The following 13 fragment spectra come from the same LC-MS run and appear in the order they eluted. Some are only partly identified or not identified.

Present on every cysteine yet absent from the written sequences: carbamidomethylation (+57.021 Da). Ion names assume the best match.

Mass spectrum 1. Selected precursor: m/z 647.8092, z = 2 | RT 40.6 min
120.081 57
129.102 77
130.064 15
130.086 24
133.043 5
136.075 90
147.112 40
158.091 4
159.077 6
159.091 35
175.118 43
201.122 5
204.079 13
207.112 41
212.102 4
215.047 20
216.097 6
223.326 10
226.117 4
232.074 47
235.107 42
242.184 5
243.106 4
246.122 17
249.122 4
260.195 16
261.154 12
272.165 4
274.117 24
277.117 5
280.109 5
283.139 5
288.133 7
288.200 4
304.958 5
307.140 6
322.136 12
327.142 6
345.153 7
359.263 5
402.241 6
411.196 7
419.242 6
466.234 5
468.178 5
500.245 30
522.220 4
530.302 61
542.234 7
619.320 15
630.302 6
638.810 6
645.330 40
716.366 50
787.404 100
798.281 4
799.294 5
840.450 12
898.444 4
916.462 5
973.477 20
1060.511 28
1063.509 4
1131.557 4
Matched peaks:
y1: 175.118
y3: 402.241
y4: 530.302
y5: 645.330
y6: 716.366
y7: 787.404
y8: 973.477
y9: 1060.511
y10: 1131.557
b2: 235.107
b3: 322.136
y1-NH3: 158.091
a2: 207.112
precursor-H2O++: 638.810
internal AS: 159.077
internal SW-CO: 246.122
internal SW: 274.117
internal ASW-H2O: 327.142
internal ASW: 345.153
imm(Y): 136.075
imm(W): 159.091
Candidate sequences:
#1 YASWAAN[+0.9840]QINR (confidence 95%)

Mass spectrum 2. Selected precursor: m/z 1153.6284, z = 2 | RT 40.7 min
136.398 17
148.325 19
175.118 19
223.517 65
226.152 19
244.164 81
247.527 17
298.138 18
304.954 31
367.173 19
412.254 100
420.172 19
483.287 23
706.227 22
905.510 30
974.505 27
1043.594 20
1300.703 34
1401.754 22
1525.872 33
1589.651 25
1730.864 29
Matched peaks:
y2: 244.164
y4: 412.254
y5: 483.287
y9: 905.510
y14: 1300.703
y16: 1525.872
b3: 298.138
y2-H2O: 226.152
Candidate sequences:
#1 APEVSPAQPKPGVAAPPEVAPAPK at M+1 (confidence 90%)

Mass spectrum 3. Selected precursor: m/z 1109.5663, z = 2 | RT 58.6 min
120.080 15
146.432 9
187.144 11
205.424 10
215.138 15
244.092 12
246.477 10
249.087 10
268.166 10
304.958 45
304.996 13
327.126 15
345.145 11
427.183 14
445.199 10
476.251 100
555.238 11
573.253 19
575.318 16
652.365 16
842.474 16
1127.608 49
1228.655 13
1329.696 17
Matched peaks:
y4: 476.251
y5: 575.318
y8: 842.474
y11: 1127.608
y12: 1228.655
y13: 1329.696
b2: 244.092
b3: 345.145
b5: 573.253
b3-H2O: 327.126
b4-NH3: 427.183
b5-H2O: 555.238
internal IT-CO: 187.144
internal IT: 215.138
internal PAV: 268.166
Candidate sequences:
#1 QDTVEITTTTPSTPAVVPMTK at M+1 (confidence 90%)

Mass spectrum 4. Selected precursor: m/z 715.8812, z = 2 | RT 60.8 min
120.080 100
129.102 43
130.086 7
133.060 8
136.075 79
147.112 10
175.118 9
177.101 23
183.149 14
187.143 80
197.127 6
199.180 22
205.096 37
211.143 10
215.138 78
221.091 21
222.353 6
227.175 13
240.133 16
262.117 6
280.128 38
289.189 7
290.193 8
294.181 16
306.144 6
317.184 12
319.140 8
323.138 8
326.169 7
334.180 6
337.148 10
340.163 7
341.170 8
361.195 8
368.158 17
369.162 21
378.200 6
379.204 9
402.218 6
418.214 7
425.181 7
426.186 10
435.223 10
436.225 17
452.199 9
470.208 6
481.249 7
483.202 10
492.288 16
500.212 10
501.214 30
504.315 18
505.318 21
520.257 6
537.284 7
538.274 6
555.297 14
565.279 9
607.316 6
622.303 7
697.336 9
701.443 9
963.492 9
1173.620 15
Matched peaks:
y1: 175.118
y4: 492.288
y5: 607.316
y8: 963.492
y10: 1173.620
b2-H2O: 240.133
imm(F): 120.080
Candidate sequences:
#1 EKPIDLQN[+0.9840]FGLR (confidence 75%)

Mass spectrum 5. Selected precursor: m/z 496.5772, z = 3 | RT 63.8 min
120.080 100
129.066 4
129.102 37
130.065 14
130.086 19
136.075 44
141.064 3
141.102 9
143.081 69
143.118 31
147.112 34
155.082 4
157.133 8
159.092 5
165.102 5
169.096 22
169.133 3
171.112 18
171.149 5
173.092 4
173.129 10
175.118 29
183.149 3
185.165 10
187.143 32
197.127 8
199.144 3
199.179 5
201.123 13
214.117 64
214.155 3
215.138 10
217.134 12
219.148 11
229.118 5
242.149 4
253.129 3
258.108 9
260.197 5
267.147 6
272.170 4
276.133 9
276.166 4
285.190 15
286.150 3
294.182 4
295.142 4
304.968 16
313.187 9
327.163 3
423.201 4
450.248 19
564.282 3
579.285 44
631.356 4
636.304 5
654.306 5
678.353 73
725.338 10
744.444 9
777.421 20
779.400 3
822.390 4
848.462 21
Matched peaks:
y1: 147.112
y2: 294.182
y6: 654.306
y7: 725.338
y8: 822.390
b2: 295.142
b3: 423.201
y1-H2O: 129.102
y1-NH3: 130.086
y6-H2O: 636.304
a2: 267.147
imm(F): 120.080
Candidate sequences:
#1 FFQELPASDSAFK at M+1 (confidence 90%)

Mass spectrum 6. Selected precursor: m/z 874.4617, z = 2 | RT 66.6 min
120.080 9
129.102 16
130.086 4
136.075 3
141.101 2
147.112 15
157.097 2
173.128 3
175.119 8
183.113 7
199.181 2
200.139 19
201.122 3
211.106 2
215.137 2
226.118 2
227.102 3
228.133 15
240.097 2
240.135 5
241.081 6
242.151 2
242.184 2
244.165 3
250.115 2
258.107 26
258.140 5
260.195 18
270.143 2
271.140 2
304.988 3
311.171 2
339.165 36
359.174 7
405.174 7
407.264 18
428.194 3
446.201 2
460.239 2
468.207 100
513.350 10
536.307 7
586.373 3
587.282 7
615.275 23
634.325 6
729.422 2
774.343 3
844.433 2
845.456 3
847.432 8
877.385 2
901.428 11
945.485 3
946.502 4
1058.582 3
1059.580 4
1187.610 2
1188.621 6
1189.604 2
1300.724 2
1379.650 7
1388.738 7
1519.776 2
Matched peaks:
y1: 147.112
y2: 244.165
y4: 513.350
y6: 729.422
y8: 945.485
y9: 1058.582
y10: 1187.610
y11: 1300.724
b2: 228.133
b3: 359.174
b4: 446.201
y1-H2O: 129.102
y1-NH3: 130.086
b2-NH3: 211.106
b4-H2O: 428.194
a2: 200.139
y9 13C: 1059.580
y10 13C: 1188.621
Candidate sequences:
#1 NLMSLELTDTDIRPK at M+2 (confidence 90%)

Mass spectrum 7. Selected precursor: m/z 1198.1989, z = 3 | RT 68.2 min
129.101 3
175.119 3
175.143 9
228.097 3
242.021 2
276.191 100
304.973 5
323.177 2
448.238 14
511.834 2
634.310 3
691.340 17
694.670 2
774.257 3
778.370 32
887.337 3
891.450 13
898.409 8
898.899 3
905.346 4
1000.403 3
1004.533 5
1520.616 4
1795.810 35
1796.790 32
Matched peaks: none made
Candidate sequences: not identified

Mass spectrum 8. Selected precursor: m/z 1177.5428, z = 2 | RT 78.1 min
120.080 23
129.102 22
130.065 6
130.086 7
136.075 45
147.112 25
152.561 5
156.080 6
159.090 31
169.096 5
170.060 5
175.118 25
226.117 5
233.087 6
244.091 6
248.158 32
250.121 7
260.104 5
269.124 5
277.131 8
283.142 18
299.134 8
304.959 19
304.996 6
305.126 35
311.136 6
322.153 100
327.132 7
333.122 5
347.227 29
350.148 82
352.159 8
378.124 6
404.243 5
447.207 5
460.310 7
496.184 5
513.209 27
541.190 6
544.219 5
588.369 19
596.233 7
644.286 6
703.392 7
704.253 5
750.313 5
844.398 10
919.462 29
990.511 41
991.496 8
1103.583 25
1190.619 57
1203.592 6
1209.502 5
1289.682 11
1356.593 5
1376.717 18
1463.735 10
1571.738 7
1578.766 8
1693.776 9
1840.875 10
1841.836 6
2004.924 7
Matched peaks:
y1: 147.112
y2: 248.158
y3: 347.227
y4: 460.310
y5: 588.369
y6: 703.392
y8: 919.462
y9: 990.511
y10: 1103.583
y11: 1190.619
y12: 1289.682
y13: 1376.717
y14: 1463.735
y15: 1578.766
y17: 1840.875
b2: 350.148
b3: 513.209
y1-H2O: 129.102
y1-NH3: 130.086
a2: 322.153
internal DQ: 244.091
internal YF-CO: 283.142
internal YY-CO: 299.134
internal YF: 311.136
internal YY: 327.132
internal FDD: 378.124
internal YFDD: 541.190
imm(F): 120.080
imm(Y): 136.075
imm(W): 159.090
Candidate sequences:
#1 WYYFDDSSVSLASEDQIVTK at M+1 (confidence 99%)

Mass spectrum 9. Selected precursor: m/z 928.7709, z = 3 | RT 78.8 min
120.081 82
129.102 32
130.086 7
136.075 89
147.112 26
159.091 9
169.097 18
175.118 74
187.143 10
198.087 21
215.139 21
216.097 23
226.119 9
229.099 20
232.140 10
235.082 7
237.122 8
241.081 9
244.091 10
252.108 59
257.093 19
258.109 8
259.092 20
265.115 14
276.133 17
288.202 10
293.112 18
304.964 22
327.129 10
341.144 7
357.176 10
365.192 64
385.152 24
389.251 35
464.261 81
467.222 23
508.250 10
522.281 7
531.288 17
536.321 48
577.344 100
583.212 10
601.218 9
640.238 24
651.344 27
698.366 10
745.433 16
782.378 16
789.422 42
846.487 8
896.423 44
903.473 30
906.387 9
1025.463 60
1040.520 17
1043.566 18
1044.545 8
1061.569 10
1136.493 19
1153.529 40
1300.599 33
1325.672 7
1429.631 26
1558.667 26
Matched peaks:
y1: 175.118
y2: 288.202
y3: 389.251
y4: 536.321
y5: 651.344
y6: 782.378
y7: 896.423
y8: 1025.463
y9: 1153.529
y10: 1300.599
y11: 1429.631
y12: 1558.667
b2: 252.108
b3: 365.192
b4: 464.261
b5: 577.344
b7: 745.433
b8: 846.487
b10: 1061.569
b10++: 531.288
y9-NH3: 1136.493
b2-NH3: 235.082
b10-H2O: 1043.566
b10-NH3: 1044.545
b10-H2O++: 522.281
internal PA: 169.097
internal TI-CO: 187.143
internal TN-H2O: 198.087
internal TI: 215.139
internal TN: 216.097
internal TY-CO: 237.122
internal EE-H2O: 241.081
internal EN: 244.091
internal QE: 258.109
internal EE: 259.092
internal TY: 265.115
internal FQ: 276.133
internal YE: 293.112
imm(F): 120.081
imm(Y): 136.075
Candidate sequences:
#1 NHLVLPATNTYEEFQENMDFTIR at M+2 (confidence 99%)

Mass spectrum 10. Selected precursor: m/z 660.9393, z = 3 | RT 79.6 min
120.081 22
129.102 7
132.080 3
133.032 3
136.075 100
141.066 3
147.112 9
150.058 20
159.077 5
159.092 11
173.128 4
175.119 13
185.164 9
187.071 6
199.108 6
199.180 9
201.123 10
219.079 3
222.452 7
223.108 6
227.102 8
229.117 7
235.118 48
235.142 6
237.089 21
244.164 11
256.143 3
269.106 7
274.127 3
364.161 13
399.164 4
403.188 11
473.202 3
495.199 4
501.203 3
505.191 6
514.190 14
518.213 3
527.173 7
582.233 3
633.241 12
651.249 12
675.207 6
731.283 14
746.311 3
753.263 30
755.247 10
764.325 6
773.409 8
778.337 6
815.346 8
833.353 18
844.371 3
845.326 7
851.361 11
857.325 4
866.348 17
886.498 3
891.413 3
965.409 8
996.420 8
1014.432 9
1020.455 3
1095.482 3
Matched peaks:
y1: 150.058
y2: 237.089
y4: 505.191
y6: 755.247
b2: 235.118
b5: 651.249
b6: 764.325
b7: 851.361
b8: 1014.432
y2-H2O: 219.079
b3-H2O: 403.188
b4-H2O: 518.213
b5-H2O: 633.241
b6-H2O: 746.311
b7-H2O: 833.353
b8-H2O: 996.420
b9-H2O: 1095.482
internal IS-CO: 173.128
internal IS: 201.123
internal DI: 229.117
internal HM: 269.106
internal PWD: 399.164
internal LPE[+23.9581]H: 501.203
internal PWDD: 514.190
imm(Y): 136.075
imm(W): 159.092
Candidate sequences:
#1 HPWDDISYVLPEHMSM and an aluminium ion in place of three protons (+23.958 Da), position not fixed by the fragments (confidence 90%)

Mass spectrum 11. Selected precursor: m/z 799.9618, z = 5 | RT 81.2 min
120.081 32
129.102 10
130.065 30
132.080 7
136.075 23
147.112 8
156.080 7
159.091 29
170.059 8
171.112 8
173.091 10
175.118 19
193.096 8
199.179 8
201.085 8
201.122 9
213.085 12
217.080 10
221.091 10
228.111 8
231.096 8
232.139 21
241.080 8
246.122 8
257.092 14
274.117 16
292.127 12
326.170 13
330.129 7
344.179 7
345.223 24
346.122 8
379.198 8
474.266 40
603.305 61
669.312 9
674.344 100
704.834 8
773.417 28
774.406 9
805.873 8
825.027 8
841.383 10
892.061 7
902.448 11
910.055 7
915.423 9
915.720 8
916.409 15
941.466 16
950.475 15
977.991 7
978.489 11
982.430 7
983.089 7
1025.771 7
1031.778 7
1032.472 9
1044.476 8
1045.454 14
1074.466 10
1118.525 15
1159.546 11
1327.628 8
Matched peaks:
y1: 175.118
y2: 232.139
y3: 345.223
y4: 474.266
y5: 603.305
y6: 674.344
y7: 773.417
y8: 902.448
y10: 1118.525
b2: 274.117
b9: 1044.476
b14++: 805.873
b15++: 841.383
b28+++: 1074.466
a2: 246.122
internal VA: 171.112
internal AE-CO: 173.091
internal AE: 201.085
internal SI: 201.122
internal ET-H2O: 213.085
internal SE: 217.080
internal ET: 231.096
internal AEE: 330.129
internal SEE: 346.122
imm(F): 120.081
imm(W): 159.091
Candidate sequences:
#1 WSPADRPSFAETHQAFETMFHDSSISEEVAEELGR at M+2 (confidence 90%)

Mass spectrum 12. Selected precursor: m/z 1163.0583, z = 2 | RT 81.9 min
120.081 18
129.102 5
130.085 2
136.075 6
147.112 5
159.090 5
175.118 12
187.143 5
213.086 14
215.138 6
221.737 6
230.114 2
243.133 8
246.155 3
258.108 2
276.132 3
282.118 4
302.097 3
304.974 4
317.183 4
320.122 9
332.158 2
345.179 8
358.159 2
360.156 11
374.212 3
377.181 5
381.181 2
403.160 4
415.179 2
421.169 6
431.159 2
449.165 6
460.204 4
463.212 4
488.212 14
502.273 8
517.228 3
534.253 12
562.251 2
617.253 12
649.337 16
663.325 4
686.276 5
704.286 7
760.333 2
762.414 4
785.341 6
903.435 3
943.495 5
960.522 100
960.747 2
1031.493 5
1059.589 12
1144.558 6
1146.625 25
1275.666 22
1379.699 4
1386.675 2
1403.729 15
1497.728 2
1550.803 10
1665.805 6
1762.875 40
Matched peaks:
y1: 175.118
y2: 246.155
y3: 374.212
y4: 502.273
y5: 649.337
y6: 762.414
y8: 960.522
y9: 1059.589
y10: 1146.625
y11: 1275.666
y12: 1403.729
y13: 1550.803
y14: 1665.805
y15: 1762.875
b2: 243.133
b3: 358.159
b4: 415.179
b5: 562.251
y8-NH3: 943.495
y12-NH3: 1386.675
a2: 215.138
a5: 534.253
internal PD: 213.086
internal QE-CO: 230.114
internal QE: 258.108
internal FQ: 276.132
internal EDG: 302.097
internal DGF: 320.122
internal FPD: 360.156
internal EDGF: 449.165
internal PDFQ: 488.212
internal PDFQE: 617.253
internal PDFQES: 704.286
imm(F): 120.081
Candidate sequences:
#1 IEDGFPDFQESVPTLFQQAR at M+1 (confidence 99%)

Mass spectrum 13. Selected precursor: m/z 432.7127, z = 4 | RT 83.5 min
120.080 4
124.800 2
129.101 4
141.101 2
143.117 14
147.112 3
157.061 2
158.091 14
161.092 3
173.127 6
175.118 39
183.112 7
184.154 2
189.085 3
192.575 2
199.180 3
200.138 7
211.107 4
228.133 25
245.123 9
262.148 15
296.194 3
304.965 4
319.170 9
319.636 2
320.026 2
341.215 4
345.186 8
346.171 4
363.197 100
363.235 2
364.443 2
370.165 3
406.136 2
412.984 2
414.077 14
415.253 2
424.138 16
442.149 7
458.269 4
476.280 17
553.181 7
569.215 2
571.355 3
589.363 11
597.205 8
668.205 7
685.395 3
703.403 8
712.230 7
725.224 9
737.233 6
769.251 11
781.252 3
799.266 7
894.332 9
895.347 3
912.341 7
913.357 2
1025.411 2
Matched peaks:
y1: 175.118
y2: 262.148
y3: 363.197
y4: 476.280
y5: 589.363
y6: 703.403
b3: 228.133
b6: 597.205
b7: 712.230
b8: 799.266
b9: 912.341
y1-NH3: 158.091
y2-NH3: 245.123
y3-H2O: 345.186
y3-NH3: 346.171
y4-H2O: 458.269
y5-H2O: 571.355
y6-H2O: 685.395
b8-H2O: 781.252
b9-H2O: 894.332
a2: 143.117
a3: 200.138
a6: 569.215
internal TS-CO: 161.092
internal TS: 189.085
internal ILN: 341.215
internal LLTS: 415.253
Candidate sequences:
#1 GLGTDEDSILNLLTSR + an aluminium ion in place of three protons (+23.958 Da) (site open) (confidence 90%)

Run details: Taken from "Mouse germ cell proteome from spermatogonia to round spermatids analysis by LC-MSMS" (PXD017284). The sample was prepared from Mus musculus. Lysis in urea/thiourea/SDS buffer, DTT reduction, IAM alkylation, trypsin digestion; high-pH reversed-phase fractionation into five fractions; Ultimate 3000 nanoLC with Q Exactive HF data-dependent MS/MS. Experimental condition: material: male germ cells; fraction: fraction 2. Proteins were digested with trypsin. Instrument: Q Exactive HF (fragmentation by HCD).